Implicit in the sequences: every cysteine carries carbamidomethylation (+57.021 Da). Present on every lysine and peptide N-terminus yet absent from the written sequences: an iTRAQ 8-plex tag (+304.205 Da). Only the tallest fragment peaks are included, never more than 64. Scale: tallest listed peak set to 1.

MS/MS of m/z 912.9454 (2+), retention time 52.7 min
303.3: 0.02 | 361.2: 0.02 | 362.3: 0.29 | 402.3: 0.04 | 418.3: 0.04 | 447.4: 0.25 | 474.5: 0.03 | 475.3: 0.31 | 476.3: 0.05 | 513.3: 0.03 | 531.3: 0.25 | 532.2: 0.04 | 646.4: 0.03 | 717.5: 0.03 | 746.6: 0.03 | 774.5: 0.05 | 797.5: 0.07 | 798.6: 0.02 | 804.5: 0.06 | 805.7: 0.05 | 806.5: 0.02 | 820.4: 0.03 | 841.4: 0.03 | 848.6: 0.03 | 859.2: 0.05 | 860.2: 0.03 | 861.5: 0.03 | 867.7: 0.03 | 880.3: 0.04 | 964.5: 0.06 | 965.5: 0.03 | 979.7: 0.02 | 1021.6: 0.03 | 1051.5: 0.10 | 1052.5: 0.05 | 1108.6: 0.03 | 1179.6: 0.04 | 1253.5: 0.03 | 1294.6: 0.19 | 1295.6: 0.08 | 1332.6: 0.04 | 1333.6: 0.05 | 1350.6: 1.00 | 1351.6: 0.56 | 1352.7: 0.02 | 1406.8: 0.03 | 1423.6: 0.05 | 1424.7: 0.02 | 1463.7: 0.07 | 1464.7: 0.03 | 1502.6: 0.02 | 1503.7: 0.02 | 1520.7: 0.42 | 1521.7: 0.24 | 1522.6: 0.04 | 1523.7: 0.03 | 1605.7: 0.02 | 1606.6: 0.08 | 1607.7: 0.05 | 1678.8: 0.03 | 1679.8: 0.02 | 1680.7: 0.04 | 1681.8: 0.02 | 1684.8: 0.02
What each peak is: y2 +QR = 303.3, y3 +V = 402.3, y4 +E = 531.3, y5 +D = 646.4, y6 +A = 717.5, y7 +S = 804.5, y8 +C = 964.5, y9 +S = 1051.5, y10 +W[Oxidation] = 1253.5, y11 +P = 1350.6, y12 +L = 1463.7, b1 +G = 362.3, b2 +L = 475.3, b4 +PW[Oxidation] = 774.5, b5 +S = 861.5, b6 +C = 1021.6, b7 +S = 1108.6, b8 +A = 1179.6, b9 +D = 1294.6, b10 +E = 1423.6, y4-H2O = 513.3, y11-H2O = 1332.6, y11-NH3 = 1333.6, a2 = 447.4, a4 = 746.6, b2 iso1 = 476.3, y4 iso1 = 532.2, y8 iso1 = 965.5, y9 iso1 = 1052.5, b9 iso1 = 1295.6, y11 iso1 = 1351.6, b10 iso1 = 1424.7, y12 iso1 = 1464.7
Call: GLPW[Oxidation]SCSADEVQR
Posterior probability: 0.80
Next best: GLP[Oxidation]WSCSADEVQR, probability 0.05
Same sequence; the site is what is uncertain.
Neutral mass: 1823.876 Da

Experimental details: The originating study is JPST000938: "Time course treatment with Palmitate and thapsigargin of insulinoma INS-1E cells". Sample source (organism): Rattus rattus. Sample conditions: material: INS-1E insulinoma cells; strain: INS-1E. Proteins were subjected to digestion with trypsin. Acquisition details: instrument LTQ Orbitrap Velos, fragmentation CID. Expect fragment mass errors of up to 0.5 m/z.